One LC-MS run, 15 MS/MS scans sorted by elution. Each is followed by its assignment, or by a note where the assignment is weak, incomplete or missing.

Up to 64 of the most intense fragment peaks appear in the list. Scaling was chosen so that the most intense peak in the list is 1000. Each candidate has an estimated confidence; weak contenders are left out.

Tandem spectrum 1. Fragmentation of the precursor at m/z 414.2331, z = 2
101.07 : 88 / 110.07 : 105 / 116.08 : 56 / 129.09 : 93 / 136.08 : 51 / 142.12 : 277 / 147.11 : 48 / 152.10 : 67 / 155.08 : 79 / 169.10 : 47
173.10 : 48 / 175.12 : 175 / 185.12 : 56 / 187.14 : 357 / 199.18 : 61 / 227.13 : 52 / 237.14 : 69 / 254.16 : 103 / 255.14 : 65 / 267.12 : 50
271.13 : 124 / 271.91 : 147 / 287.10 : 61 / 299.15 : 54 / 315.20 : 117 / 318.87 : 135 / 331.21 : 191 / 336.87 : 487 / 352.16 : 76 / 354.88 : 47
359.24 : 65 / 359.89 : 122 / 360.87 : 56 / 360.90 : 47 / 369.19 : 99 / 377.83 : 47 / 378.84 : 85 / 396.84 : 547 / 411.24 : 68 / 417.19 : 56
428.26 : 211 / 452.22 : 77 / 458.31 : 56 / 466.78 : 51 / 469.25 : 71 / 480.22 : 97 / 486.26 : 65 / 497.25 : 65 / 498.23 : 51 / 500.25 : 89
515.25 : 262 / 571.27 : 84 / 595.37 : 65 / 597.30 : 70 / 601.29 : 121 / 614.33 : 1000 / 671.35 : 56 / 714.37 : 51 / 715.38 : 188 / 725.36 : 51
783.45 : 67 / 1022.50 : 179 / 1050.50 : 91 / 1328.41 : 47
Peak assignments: y_6 at 601.29 | y_3 at 315.20 | y_5-NH3 at 469.25 | y_5 at 486.26 | a_2 at 199.18 | y_7 at 714.37 | y_1 at 147.11
Candidate peptides:
#1 ILDGNPAK (0.90)
Chemical formula: C36H62N10O12
Share of listed intensity explained: 7%
Backbone bonds with an ion: 5 of 7
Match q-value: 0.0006
From protein: Alpha-1,4-glucan:maltose-1-phosphate maltosyltransferase (glgE, Q8NR39)
Protein's organism: Corynebacterium glutamicum
Measured neutral mass: 826.452 Da

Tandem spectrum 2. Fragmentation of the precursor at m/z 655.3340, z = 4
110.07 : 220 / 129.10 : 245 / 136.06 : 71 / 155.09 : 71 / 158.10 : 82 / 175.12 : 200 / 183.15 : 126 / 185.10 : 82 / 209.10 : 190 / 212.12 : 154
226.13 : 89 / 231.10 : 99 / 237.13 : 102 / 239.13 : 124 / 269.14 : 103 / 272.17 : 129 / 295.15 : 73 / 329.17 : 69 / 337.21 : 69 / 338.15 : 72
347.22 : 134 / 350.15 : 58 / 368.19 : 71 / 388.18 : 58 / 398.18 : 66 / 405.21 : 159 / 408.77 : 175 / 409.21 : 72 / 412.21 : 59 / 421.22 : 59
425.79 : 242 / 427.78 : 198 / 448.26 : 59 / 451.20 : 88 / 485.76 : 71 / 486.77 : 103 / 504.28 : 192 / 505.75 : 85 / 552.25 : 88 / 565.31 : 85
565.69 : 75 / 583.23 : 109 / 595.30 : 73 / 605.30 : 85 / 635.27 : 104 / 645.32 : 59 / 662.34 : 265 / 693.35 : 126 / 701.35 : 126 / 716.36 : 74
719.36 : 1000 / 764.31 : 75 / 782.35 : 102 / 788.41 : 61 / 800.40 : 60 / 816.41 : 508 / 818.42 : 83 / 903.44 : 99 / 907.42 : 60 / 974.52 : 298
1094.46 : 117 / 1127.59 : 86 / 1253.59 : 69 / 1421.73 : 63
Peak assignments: y_7 at 719.36 | y_8 at 816.41 | y_6 at 662.34 | imm H at 110.07 | y_1 at 175.12 | y_4 at 504.28 | internal-HA at 209.10 | y_3 at 405.21 | b_3-H2O at 347.22 | b_6 at 693.35 | y_7-H2O at 701.35 | internal-VH at 237.13 | y_9 at 903.44 | y_11-H2O at 1127.59 | b_5 at 565.31 | y_6-NH3 at 645.32 | y_3-NH3 at 388.18
Candidate peptides:
#1 KVHAEQKPSEHTTELSPGGTVTER (0.90)
Chemical formula: C110H180N34O40
Share of listed intensity explained: 44%
Backbone bonds with an ion: 9 of 23
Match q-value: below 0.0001
From protein: Histidinol dehydrogenase (hisD, Q8NNT5)
Protein's organism: Corynebacterium glutamicum
Measured neutral mass: 2617.307 Da

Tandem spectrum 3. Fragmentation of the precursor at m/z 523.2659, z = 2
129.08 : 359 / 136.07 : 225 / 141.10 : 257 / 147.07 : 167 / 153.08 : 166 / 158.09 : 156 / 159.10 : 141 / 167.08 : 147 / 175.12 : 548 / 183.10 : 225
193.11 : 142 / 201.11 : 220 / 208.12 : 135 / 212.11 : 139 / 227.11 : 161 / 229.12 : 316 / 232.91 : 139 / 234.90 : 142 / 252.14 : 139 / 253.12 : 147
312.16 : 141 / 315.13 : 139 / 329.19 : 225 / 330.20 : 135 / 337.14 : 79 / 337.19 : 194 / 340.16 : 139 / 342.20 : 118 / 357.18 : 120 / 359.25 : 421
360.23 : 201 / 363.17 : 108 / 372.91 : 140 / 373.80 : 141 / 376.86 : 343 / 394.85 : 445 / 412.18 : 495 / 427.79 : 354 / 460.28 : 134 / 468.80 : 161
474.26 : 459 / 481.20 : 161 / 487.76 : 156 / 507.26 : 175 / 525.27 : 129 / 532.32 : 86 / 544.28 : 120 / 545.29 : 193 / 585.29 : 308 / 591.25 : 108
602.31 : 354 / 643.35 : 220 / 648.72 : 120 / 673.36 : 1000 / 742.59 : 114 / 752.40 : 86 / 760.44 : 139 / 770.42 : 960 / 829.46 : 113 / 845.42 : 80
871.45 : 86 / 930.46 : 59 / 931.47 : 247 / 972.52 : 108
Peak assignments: y_6 at 673.36 | y_7 at 770.42 | y_1 at 175.12 | internal-PAQD at 412.18 | y_4 at 474.26 | y_3 at 359.25 | y_5-NH3 at 585.29 | y_6(2+) at 337.19 | a_2 at 147.07 | y_1-NH3 at 158.09 | internal-AQD at 315.13 | internal-PAQDL at 525.27 | internal-QDL at 357.18 | y_7-H2O at 752.40 | y_8 at 871.45
Candidate peptides:
#1 SSTPAQDLAR (0.99)
Chemical formula: C42H72N14O17
Share of listed intensity explained: 38%
Backbone bonds with an ion: 6 of 9
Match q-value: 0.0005
From protein: 2-succinyl-5-enolpyruvyl-6-hydroxy-3-cyclohexene-1-carboxylate synthase (menD, A4QBE1)
Protein's organism: Corynebacterium glutamicum
Measured neutral mass: 1044.517 Da

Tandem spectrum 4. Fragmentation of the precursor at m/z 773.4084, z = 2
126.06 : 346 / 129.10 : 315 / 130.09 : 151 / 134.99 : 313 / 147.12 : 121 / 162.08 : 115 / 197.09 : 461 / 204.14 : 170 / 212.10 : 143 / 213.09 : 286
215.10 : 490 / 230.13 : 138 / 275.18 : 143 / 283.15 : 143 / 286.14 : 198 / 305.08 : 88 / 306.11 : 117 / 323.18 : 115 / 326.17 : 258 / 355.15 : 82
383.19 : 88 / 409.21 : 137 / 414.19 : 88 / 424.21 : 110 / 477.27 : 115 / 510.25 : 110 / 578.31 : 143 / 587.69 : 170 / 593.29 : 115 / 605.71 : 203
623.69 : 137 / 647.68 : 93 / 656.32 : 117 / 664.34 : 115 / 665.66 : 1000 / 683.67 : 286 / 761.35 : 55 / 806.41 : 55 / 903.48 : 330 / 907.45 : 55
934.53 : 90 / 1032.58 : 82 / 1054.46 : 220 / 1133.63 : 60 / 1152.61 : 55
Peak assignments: b_2 at 215.10 | b_2-H2O at 197.09 | y_9 at 903.48 | internal-PDL at 326.17 | b_3 at 286.14 | y_1-NH3 at 130.09 | y_3 at 275.18 | y_6 at 578.31 | y_5 at 477.27 | b_4 at 414.19 | b_11-H2O at 1152.61
Candidate peptides:
#1 [Acetyl]-TAAQTKPDLTTTAGK (0.99)
Chemical formula: C65H112N18O25
Share of listed intensity explained: 30%
Backbone bonds with an ion: 7 of 14
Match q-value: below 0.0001
From protein: Detergent sensitivity rescuer dtsR2 (Cgl0707, Q8NSG8)
Protein's organism: Corynebacterium glutamicum
Measured neutral mass: 1544.802 Da

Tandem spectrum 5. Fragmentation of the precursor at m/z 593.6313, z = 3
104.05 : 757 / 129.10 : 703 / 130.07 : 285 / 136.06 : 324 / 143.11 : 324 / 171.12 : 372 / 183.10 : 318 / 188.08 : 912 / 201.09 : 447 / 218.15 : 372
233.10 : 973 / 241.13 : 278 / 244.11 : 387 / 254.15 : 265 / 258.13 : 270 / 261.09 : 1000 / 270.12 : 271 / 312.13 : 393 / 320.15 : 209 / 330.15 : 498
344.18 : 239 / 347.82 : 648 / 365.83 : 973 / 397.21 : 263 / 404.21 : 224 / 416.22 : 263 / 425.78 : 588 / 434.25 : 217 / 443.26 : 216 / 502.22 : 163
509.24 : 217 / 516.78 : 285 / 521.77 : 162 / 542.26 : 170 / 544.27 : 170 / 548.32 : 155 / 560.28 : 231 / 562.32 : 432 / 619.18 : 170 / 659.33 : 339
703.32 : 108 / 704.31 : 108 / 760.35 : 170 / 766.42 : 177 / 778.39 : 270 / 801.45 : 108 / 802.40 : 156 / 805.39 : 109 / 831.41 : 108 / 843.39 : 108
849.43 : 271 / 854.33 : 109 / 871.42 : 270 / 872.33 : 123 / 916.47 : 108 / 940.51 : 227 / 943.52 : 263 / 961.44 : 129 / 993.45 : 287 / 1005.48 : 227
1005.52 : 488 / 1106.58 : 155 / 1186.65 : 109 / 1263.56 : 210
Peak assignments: b_2 at 261.09 | a_2 at 233.10 | imm M at 104.05 | y_1-H2O at 129.10 | y_10 at 1005.52 | y_5 at 562.32 | y_2 at 218.15 | y_6-H2O at 659.33 | y_8 at 849.43 | y_7 at 778.39 | y_4-H2O at 416.22 | y_11 at 1106.58 | y_8-H2O at 831.41
Candidate peptides:
#1 MEEAVLTGVATDKSEAK (0.90)
Chemical formula: C74H127N19O29S
Share of listed intensity explained: 31%
Backbone bonds with an ion: 7 of 16
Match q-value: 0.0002
From protein: Isoform Beta of Aspartokinase (lysC, P26512-2)
Protein's organism: Corynebacterium glutamicum
Measured neutral mass: 1777.872 Da

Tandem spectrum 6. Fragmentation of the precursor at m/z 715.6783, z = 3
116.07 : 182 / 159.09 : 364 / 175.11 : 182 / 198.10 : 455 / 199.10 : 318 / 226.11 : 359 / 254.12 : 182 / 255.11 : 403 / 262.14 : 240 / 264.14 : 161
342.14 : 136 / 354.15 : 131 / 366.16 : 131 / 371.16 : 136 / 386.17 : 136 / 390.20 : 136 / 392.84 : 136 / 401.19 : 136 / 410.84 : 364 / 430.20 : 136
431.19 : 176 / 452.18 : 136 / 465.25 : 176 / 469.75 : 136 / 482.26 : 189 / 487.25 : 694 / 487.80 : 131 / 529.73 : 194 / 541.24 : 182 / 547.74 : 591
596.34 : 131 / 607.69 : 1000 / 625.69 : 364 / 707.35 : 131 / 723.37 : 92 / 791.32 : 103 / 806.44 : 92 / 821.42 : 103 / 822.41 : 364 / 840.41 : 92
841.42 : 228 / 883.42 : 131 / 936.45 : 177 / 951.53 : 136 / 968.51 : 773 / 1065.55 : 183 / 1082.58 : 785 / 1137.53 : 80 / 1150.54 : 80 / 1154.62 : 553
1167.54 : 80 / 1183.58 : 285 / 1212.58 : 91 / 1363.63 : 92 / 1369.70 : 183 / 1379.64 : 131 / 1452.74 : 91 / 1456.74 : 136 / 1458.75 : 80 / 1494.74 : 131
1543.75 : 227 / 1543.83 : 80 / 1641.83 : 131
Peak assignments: y_9 at 1082.58 | y_8 at 968.51 | y_4 at 487.25 | imm W at 159.09 | y_2 at 262.14 | b_14 at 1543.75 | y_9-NH3 at 1065.55 | y_11 at 1369.70 | b_4-H2O at 386.17 | y_3 at 390.20 | y_12 at 1456.74
Candidate peptides:
#1 STNTTPSSWTNPLRDPQDK (0.90)
Chemical formula: C90H141N27O34
Share of listed intensity explained: 27%
Backbone bonds with an ion: 8 of 18
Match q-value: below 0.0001
From protein: Glucose-6-phosphate 1-dehydrogenase (zwf, A0AB72VAW2)
Protein's organism: Corynebacterium glutamicum
Measured neutral mass: 2144.013 Da

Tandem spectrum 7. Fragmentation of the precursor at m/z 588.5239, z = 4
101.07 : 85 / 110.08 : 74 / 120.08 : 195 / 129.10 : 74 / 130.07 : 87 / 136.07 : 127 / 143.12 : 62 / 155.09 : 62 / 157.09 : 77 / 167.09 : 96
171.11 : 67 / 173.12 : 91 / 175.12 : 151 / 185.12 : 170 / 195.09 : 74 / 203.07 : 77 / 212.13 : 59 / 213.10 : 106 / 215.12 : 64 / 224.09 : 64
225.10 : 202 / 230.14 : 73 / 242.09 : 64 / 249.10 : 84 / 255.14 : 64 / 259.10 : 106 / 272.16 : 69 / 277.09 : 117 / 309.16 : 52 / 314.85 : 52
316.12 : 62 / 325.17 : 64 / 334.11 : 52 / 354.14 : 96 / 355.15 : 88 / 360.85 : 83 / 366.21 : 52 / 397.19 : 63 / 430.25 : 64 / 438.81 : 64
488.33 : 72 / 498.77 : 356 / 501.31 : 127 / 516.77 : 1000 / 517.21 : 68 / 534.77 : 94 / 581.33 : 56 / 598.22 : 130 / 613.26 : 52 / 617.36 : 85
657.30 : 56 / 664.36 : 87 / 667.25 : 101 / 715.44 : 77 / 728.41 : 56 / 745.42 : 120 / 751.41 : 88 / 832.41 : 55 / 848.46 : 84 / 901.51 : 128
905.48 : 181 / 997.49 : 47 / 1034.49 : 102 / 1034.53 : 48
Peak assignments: b_2 at 225.10 | imm F at 120.08 | y_8 at 905.48 | y_1 at 175.12 | b_5 at 598.22 | y_4 at 501.31 | b_3 at 354.14 | y_6 at 751.41 | y_7 at 848.46 | y_2-NH3 at 255.14 | b_6-H2O(2+) at 334.11 | y_9 at 1034.53
Candidate peptides:
#1 SHEEDSFSDGLLEGPSYTKPR (0.90)
Chemical formula: C101H151N27O38
Share of listed intensity explained: 21%
Backbone bonds with an ion: 9 of 20
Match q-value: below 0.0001
From protein: tRNA (guanine-N(1)-)-methyltransferase (trmD, Q8NNX7)
Protein's organism: Corynebacterium glutamicum
Measured neutral mass: 2350.066 Da

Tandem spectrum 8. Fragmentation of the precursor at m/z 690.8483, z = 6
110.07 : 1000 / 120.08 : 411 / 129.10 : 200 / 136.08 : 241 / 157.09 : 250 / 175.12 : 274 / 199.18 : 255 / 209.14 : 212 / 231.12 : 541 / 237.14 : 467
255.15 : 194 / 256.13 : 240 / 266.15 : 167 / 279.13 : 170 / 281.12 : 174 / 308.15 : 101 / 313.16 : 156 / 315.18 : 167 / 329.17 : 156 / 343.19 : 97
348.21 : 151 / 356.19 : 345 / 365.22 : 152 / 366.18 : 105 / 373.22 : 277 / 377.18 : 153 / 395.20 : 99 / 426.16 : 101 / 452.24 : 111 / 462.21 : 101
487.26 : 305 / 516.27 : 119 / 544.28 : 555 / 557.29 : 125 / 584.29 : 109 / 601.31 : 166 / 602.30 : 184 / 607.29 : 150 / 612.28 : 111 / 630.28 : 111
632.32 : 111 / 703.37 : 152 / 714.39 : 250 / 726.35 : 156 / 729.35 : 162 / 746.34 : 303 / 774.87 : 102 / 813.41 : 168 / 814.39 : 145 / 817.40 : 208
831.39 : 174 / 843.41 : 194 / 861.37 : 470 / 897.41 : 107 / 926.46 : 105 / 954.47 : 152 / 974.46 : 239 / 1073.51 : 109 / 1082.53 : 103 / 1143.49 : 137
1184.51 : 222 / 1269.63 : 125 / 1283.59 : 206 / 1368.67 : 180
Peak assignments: imm H at 110.07 | y_5 at 544.28 | y_8 at 861.37 | y_3-NH3 at 356.19 | y_4 at 487.26 | y_7 at 746.34 | y_3 at 373.22 | y_1 at 175.12 | y_9 at 974.46 | b_12-NH3(2+) at 601.31 | b_3 at 365.22 | b_3-NH3 at 348.21 | y_10 at 1073.51 | b_16(2+) at 774.87
Candidate peptides:
#1 KHVANSAPERGAESGGIVTQEAPIHVSNVMVIDSDGNPTR (0.60)
Measured neutral mass: 4139.046 Da

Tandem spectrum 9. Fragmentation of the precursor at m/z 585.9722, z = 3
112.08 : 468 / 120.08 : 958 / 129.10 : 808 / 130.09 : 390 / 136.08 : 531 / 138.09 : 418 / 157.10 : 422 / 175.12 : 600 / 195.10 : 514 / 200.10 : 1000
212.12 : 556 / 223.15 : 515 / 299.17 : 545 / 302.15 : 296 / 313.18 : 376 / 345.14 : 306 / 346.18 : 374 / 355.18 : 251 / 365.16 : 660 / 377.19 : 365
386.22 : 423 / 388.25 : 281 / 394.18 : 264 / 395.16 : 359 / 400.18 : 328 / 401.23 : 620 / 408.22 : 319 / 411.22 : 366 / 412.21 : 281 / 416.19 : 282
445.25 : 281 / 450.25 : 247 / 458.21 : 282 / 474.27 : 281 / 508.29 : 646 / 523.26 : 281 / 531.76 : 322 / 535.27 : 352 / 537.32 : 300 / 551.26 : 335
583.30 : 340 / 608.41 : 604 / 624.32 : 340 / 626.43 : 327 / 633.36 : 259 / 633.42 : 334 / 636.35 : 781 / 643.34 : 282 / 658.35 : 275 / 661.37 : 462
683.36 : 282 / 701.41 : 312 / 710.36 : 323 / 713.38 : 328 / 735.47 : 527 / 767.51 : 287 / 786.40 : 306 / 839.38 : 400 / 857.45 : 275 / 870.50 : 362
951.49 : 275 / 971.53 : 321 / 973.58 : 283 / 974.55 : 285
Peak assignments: a_2 at 129.10 | y_5 at 636.35 | y_4 at 508.29 | y_1 at 175.12 | imm Y at 136.08 | b_5 at 551.26
Candidate peptides:
#1 GVEQHLIDEVQAVYR (0.90)
Chemical formula: C77H122N22O25
Share of listed intensity explained: 14%
Backbone bonds with an ion: 4 of 14
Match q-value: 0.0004
From protein: DNA-directed RNA polymerase subunit beta' (rpoC, Q8NT25)
Protein's organism: Corynebacterium glutamicum
Measured neutral mass: 1754.895 Da

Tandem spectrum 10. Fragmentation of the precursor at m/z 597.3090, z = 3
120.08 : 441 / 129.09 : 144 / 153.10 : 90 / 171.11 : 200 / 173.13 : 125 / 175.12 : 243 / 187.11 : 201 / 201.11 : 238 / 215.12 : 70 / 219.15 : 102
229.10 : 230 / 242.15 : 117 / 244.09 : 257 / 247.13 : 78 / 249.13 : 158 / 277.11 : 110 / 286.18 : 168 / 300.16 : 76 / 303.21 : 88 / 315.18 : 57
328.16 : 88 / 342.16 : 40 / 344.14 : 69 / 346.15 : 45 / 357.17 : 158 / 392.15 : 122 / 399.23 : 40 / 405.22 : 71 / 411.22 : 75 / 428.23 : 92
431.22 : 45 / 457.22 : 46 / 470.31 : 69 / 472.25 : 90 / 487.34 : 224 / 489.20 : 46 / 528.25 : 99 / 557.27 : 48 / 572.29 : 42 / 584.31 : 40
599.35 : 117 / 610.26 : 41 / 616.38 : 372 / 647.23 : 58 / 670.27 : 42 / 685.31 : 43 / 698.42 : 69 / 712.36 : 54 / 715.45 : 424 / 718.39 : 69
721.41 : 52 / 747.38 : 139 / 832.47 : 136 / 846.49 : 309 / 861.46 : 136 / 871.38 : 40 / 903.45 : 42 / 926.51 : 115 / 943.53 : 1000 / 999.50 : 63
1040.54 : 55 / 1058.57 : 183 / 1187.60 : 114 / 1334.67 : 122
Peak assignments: y_8 at 943.53 | imm F at 120.08 | y_6 at 715.45 | y_5 at 616.38 | y_7 at 846.49 | internal-GAD at 244.09 | y_1 at 175.12 | y_4 at 487.34 | b_2 at 171.11 | y_9 at 1058.57 | b_4 at 357.17 | y_11 at 1334.67 | internal-FED at 392.15 | y_5-NH3 at 599.35 | b_3 at 242.15 | y_8-NH3 at 926.51 | y_10 at 1187.60 | internal-PMVEA at 528.25 | b_2-H2O at 153.10 | internal-VEA at 300.16 | y_4-NH3 at 470.31 | y_6-NH3 at 698.42 | y_9-H2O at 1040.54 | internal-FEDP at 489.20
Candidate peptides:
#1 LGADVFEDPMVEAIKR (0.99)
Chemical formula: C79H128N20O25S
Share of listed intensity explained: 59%
Backbone bonds with an ion: 12 of 15
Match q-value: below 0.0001
From protein: PEP phosphonomutase and related enzymes (Cgl1060, Q8NRI8)
Protein's organism: Corynebacterium glutamicum
Measured neutral mass: 1788.905 Da

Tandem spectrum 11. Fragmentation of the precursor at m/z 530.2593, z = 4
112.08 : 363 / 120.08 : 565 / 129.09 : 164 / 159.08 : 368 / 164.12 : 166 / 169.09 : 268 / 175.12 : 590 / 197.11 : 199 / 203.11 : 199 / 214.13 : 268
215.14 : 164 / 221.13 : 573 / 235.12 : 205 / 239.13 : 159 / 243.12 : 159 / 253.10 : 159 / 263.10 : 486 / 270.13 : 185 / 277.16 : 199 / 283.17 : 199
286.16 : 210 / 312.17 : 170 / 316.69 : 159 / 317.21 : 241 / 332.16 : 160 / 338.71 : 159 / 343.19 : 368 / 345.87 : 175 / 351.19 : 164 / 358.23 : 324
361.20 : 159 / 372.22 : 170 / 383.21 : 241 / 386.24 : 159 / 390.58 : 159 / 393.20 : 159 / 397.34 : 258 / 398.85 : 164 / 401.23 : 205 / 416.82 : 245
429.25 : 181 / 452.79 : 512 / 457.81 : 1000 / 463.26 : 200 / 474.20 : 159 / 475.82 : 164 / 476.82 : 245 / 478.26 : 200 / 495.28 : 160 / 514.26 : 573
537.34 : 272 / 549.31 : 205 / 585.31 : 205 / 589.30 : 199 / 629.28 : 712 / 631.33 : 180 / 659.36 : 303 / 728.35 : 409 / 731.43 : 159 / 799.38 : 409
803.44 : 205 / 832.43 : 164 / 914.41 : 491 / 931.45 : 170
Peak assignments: y_5 at 629.28 | y_1 at 175.12 | y_4 at 514.26 | imm F at 120.08 | y_8 at 914.41 | y_6 at 728.35 | y_7 at 799.38 | y_3 at 383.21 | y_2 at 312.17
Candidate peptides:
#1 VNQIGTLTETFDAVDMAHR (0.90)
Chemical formula: C90H144N26O31S
Share of listed intensity explained: 24%
Backbone bonds with an ion: 8 of 18
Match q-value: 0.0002
From protein: Enolase (eno, Q8NRS1)
Protein's organism: Corynebacterium glutamicum
Measured neutral mass: 2117.008 Da

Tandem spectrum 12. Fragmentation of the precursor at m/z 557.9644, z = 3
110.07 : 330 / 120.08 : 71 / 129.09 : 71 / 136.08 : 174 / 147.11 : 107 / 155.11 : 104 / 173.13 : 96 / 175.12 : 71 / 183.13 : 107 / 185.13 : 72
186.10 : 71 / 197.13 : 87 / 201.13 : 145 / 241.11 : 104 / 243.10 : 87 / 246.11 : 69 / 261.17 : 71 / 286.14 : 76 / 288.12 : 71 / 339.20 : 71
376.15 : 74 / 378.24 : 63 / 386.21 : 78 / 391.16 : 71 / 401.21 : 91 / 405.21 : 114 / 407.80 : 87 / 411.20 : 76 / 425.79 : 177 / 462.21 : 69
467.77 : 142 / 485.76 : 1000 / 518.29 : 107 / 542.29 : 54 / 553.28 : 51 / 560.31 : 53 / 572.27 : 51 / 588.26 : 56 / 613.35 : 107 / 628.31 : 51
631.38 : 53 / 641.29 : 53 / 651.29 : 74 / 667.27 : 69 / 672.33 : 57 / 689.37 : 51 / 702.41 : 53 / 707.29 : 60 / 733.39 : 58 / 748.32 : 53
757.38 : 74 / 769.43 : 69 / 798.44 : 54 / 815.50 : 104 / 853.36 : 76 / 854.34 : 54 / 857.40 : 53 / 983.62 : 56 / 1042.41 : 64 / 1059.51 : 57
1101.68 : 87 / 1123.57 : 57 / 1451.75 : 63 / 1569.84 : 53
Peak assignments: y_3 at 405.21 | y_4 at 518.29 | y_7 at 815.50 | y_1 at 175.12 | b_6 at 588.26 | y_5 at 631.38 | y_6 at 702.41 | b_9 at 857.40
Candidate peptides:
#1 VDTSNATPALALLTER (0.90)
Chemical formula: C71H122N20O26
Share of listed intensity explained: 10%
Backbone bonds with an ion: 7 of 15
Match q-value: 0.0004
From protein: Cys-tRNA(Pro)/Cys-tRNA(Cys) deacylase (Cgl0368, Q8NTD9)
Protein's organism: Corynebacterium glutamicum
Measured neutral mass: 1670.871 Da

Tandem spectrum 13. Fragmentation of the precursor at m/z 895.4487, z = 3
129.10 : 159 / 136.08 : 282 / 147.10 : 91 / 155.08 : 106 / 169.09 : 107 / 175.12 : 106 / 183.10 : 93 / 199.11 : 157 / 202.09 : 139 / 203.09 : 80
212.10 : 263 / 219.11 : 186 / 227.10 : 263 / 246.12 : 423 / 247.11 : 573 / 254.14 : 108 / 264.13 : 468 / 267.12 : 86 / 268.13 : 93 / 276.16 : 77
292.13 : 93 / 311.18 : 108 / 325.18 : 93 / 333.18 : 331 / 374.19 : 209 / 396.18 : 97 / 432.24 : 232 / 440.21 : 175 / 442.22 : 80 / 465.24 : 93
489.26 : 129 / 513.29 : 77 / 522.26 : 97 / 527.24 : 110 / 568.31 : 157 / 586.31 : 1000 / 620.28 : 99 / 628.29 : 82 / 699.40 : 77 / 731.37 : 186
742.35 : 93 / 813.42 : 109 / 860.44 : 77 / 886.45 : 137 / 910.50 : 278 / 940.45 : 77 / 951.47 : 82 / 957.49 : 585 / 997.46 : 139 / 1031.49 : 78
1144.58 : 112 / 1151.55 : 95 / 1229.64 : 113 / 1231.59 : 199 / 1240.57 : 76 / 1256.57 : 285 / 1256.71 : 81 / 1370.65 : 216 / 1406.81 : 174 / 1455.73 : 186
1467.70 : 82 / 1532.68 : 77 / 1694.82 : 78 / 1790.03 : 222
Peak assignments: y_6 at 586.31 | a_2 at 264.13 | y_3 at 333.18 | imm Y at 136.08 | y_9 at 910.50 | y_4 at 432.24 | b_11-NH3 at 1231.59 | internal-DNLP at 440.21 | y_6-H2O at 568.31 | y_5 at 489.26 | internal-NLP at 325.18 | b_2 at 292.13 | y_2 at 276.16 | y_7 at 699.40
Candidate peptides:
#1 QYPEFAALRGDPSDNLPNIPGVGEK (0.90)
Chemical formula: C119H182N32O39
Share of listed intensity explained: 33%
Backbone bonds with an ion: 8 of 24
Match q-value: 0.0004
From protein: DNA polymerase I (polA, Q8NQS1)
Protein's organism: Corynebacterium glutamicum
Measured neutral mass: 2683.324 Da

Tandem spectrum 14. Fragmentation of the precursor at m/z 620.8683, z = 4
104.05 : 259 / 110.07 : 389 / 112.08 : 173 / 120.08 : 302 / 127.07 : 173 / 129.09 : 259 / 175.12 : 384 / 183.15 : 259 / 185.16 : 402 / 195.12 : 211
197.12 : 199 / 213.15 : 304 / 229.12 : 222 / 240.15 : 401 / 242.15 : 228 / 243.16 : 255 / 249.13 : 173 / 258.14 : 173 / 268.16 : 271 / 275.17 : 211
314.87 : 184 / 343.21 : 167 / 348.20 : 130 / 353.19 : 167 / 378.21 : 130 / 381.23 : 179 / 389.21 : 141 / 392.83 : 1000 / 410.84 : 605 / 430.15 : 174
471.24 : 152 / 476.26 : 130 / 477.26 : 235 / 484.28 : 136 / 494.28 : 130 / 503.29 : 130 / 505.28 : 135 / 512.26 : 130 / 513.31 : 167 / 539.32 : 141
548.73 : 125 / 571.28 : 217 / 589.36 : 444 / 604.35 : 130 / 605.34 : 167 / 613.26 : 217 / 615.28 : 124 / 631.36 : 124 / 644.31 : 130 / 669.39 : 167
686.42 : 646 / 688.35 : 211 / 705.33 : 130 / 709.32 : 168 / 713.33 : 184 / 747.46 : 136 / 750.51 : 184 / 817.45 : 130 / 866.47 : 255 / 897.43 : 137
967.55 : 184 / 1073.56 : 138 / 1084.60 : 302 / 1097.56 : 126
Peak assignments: y_6 at 686.42 | y_5 at 589.36 | imm H at 110.07 | y_10 at 1084.60 | imm M at 104.05 | y_6-NH3 at 669.39 | b_15(2+) at 747.46 | b_8 at 817.45 | y_9(2+) at 494.28 | b_19(3+) at 631.36
Candidate peptides:
#1 LVAADPIHGAKPIIPGIMPITSLR (0.60)
Measured neutral mass: 2479.444 Da

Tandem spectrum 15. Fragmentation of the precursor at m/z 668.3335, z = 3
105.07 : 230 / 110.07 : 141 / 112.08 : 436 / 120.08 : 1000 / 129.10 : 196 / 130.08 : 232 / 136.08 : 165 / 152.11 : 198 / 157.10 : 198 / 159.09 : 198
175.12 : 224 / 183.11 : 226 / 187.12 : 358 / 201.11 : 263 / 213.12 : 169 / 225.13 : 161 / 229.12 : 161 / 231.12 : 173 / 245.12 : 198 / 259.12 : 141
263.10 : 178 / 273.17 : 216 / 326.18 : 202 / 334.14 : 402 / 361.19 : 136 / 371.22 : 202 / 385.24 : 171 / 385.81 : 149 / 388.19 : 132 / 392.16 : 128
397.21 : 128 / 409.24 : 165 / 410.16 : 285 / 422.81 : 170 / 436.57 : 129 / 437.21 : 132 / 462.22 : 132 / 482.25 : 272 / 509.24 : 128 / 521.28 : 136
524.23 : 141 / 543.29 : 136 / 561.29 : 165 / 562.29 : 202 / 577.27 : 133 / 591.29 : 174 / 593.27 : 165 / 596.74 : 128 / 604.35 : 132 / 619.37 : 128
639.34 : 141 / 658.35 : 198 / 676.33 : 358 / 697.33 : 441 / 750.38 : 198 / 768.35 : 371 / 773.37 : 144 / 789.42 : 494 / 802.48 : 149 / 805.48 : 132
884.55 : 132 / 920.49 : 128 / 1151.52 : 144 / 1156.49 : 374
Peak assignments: imm F at 120.08 | b_7 at 789.42 | y_6 at 697.33 | internal-GEF at 334.14 | y_7 at 768.35 | b_6 at 676.33 | y_1 at 175.12 | imm Y at 136.08 | b_5 at 561.29 | y_5-NH3 at 593.27 | b_5-H2O at 543.29
Candidate peptides:
#1 KGEFVDLFADLASQGYSR (0.90)
Chemical formula: C90H135N23O29
Share of listed intensity explained: 29%
Backbone bonds with an ion: 6 of 17
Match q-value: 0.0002
From protein: UvrABC system protein A (uvrA, Q8NQQ0)
Protein's organism: Corynebacterium glutamicum
Measured neutral mass: 2001.979 Da

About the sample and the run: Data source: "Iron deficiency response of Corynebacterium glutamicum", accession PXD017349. Species of origin: Corynebacterium glutamicum ATCC 13032. Recorded for this sample: strain: ATCC 13032; genotype: wild type; material: cells; medium: glucose minimal medium; time: late exponential phase; treatment: regular iron; dose: 36 µM iron. For digestion, trypsin was used. Spectrometer: TripleTOF 6600.